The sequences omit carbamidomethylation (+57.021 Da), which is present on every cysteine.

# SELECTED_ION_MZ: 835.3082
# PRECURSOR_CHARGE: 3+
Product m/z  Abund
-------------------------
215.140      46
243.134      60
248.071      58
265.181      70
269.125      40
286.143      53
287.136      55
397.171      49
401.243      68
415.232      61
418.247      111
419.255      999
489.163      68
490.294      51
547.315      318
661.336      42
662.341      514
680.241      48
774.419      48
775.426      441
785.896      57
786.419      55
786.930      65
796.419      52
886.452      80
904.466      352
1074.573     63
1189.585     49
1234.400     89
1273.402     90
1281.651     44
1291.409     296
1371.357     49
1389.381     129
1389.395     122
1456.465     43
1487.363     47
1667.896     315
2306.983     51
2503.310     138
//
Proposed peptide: CSSSSGGGS[Phospho]S[Phospho]GDEDGLELDGAPGGGK[Label:2H(4)]
Match probability: 0.10
Close rivals: CSS[Phospho]S[Phospho]SGGGSSGDEDGLELDGAPGGGK[Label:2H(4)] [0.10]; CSS[Phospho]SSGGGS[Phospho]SGDEDGLELDGAPGGGK[Label:2H(4)] [0.10]; CSSS[Phospho]SGGGS[Phospho]SGDEDGLELDGAPGGGK[Label:2H(4)] [0.10]
The doubt is over which residue is modified.
Neutral mass: 2502.903 Da
Matched peaks, assuming the first: 419.255: y5, 662.341: y8, 775.426: y9, 904.466: y10, 547.315: y7, 1389.395: b15-H3PO4, 886.452: y10-H2O, 265.181: y3, 1074.573: y12, 243.134: int(LE), 248.071: b2, 286.143: int(DGL), 490.294: y6, 1487.363: b15, 215.140: int(LE-CO), 269.125: int(PGGG)

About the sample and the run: This one is from Homo sapiens. Digestion was done with trypsin. Instrument | Q Exactive HF-X. Fragment peaks have been charge-reduced to 1+ wherever their charge could be determined.